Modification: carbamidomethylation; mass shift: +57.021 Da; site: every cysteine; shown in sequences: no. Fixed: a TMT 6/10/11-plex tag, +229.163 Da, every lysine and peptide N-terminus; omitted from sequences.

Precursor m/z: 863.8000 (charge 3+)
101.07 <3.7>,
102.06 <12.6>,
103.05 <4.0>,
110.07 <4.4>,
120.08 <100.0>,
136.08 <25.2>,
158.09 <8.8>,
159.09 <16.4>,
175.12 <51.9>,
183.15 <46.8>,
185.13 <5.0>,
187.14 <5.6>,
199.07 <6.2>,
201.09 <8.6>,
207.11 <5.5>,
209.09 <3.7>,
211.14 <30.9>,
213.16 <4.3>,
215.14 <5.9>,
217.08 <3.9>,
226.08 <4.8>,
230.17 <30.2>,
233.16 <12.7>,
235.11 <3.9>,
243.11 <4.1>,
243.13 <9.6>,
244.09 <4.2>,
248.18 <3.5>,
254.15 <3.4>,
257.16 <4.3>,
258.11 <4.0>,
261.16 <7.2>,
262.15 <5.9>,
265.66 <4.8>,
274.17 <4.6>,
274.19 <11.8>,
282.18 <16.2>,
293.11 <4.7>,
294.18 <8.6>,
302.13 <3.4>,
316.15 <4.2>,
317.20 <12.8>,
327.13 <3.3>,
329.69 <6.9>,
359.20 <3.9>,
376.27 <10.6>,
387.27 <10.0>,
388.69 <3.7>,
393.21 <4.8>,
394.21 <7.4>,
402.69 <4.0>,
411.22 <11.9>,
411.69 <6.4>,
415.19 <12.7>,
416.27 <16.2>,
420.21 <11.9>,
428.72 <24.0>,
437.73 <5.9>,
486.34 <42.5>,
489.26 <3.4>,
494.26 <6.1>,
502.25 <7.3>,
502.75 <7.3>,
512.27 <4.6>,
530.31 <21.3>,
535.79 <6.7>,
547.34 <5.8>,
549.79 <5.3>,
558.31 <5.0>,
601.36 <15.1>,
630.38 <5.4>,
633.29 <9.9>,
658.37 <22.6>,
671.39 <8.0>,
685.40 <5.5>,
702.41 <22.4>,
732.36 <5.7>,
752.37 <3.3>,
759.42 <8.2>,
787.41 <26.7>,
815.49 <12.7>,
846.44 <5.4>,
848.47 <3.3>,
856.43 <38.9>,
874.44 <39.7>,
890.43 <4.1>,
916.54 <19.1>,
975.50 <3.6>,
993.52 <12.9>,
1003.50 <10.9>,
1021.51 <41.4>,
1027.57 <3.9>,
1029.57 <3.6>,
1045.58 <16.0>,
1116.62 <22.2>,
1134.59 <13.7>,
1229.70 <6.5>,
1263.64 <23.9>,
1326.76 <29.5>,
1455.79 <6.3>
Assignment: SVNQESFIEPLAETITDVLVR (0.99)
Mods: only the fixed ones
Molecular formula: C112[13C]4H190N27[15N]O38
Calculated mass: 2588.3900 Da
Precursor mass error: -4.6 ppm
Intensity explained: 75%
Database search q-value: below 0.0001
Protein: Induced myeloid leukemia cell differentiation protein Mcl-1 homolog (Mcl1, P97287)
Protein's organism: Mus musculus
Measured neutral mass: 2588.378 Da
What each peak is:
* 101.07 = immonium Q
* 102.06 = immonium E
* 120.08 = immonium F
* 158.09 = y1-NH3
* 175.12 = y1
* 183.15 = int PL-CO
* 185.13 = int LA
* 187.14 = int TI-CO
* 199.07 = int ES-H2O
* 201.09 = int AE
* 207.11 = int SF-CO
* 211.14 = int PL
* 213.16 = int VL
* 215.14 = int TI
* 217.08 = int ES
* 230.17 = cleaved tag
* 233.16 = int FI-CO
* 235.11 = int SF
* 243.11 = int NQ
* 243.13 = int IE
* 257.16 = y2-NH3
* 258.11 = int QE
* 261.16 = int FI
* 274.19 = y2
* 282.18 = int PLA
* 302.13 = int AET
* 316.15 = int TDV
* 317.20 = b1
* 387.27 = y3
* 411.22 = int EPLA
* 416.27 = b2
* 486.34 = y4
* 512.27 = int PLAET
* 530.31 = b3
* 601.36 = y5
* 630.38 = a4
* 658.37 = b4
* 702.41 = y6
* 759.42 = a5
* 787.41 = b5
* 815.49 = y7
* 856.43 = b6-H2O
* 874.44 = b6
* 916.54 = y8
* 993.52 = a7
* 1003.50 = b7-H2O
* 1021.51 = b7
* 1027.57 = y9-H2O
* 1045.58 = y9
* 1116.62 = y10
* 1134.59 = b8
* 1229.70 = y11
* 1263.64 = b9
* 1326.76 = y12
* 1455.79 = y13

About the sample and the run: Species sampled: Mus musculus. Affinity purification of biotin-tagged PI3K p110δ from primary mouse CD4+ T cells, compared with control purifications from BirA-only mice, identifies the p110δ interactome. Purifications from unstimulated and TCR-stimulated cells were compared, and the interactome of naïve CD4+ T cells was compared with that of IL-2-expanded T cell blasts. Three independent experiments were TMT10plex-labelled and pooled. Sample conditions: material: CD4+ T cell blasts; extract: streptavidin affinity purification; mixed: p110δ-AviTag vs control pull-down, unstimulated vs TCR-stimulated. Cleavage enzyme: trypsin. Acquired on Q Exactive Plus with HCD.